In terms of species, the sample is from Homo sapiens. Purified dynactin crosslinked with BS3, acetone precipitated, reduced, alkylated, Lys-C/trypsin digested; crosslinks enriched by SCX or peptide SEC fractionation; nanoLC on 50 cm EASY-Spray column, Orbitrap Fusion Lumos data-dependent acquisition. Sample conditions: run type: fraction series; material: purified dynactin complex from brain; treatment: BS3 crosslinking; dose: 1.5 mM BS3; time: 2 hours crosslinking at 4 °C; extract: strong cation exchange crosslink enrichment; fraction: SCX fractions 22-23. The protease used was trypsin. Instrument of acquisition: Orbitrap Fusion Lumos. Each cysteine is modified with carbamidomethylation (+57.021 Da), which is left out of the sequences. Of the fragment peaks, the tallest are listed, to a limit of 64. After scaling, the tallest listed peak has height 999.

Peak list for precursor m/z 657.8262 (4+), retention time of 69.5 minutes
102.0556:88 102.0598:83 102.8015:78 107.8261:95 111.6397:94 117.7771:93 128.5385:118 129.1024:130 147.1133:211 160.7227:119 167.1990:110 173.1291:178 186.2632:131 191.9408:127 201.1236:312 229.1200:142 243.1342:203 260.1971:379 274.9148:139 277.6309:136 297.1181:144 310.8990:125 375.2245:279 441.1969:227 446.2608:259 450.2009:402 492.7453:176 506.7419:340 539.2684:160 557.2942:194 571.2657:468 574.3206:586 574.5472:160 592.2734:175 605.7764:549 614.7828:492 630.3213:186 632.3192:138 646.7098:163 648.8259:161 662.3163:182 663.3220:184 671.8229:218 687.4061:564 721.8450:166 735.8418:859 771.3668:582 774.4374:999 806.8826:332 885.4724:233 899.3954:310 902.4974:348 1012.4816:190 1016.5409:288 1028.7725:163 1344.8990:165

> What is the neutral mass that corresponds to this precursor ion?
It is 2627.276 Da, since (m/z − 1.00728) × 4 gives that value.

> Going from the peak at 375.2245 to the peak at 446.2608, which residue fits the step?
Peak-to-peak difference 71.0363; matches alanine (A), residue mass 71.0371.

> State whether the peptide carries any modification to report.
Yes. To be listed: oxidation on M6.

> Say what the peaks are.
* 147.1133 = y_1
* 260.1971 = y_2
* 375.2245 = y_3
* 446.2608 = y_4
* 574.3206 = y_5
* 687.4061 = y_6
* 774.4374 = y_7
* 902.4974 = y_8
* 1016.5409 = y_9
* 899.3954 = b_7
* 450.2009 = b_7^2
* 1012.4816 = b_8
* 506.7419 = b_8^2
* 571.2657 = b_9^2
* 614.7828 = b_10^2
* 735.8418 = b_12^2
* 771.3668 = b_13^2
* 806.8826 = b_14^2
* 129.1024 = y_1-H2O
* 557.2942 = y_5-NH3
* 885.4724 = y_8-NH3
* 441.1969 = b_7-H2O^2
* 605.7764 = b_10-H2O^2
* 662.3163 = b_11-H2O^2
* 173.1291 = SL-CO internal
* 201.1236 = SL internal
* 229.1200 = DL internal
* 243.1342 = EL internal
* 102.0556 = imm. E

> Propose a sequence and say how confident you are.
{"KHELEM[Oxidation]DLESLEAANQSLQADLK": "99%"}

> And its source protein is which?
Unconventional myosin-XVIIIa (MYO18A, Q92614), residues 1901 to 1923.

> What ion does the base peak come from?
mz=774.4374; ion=y_7; description=the last 7 residues (SLQADLK), charge 1+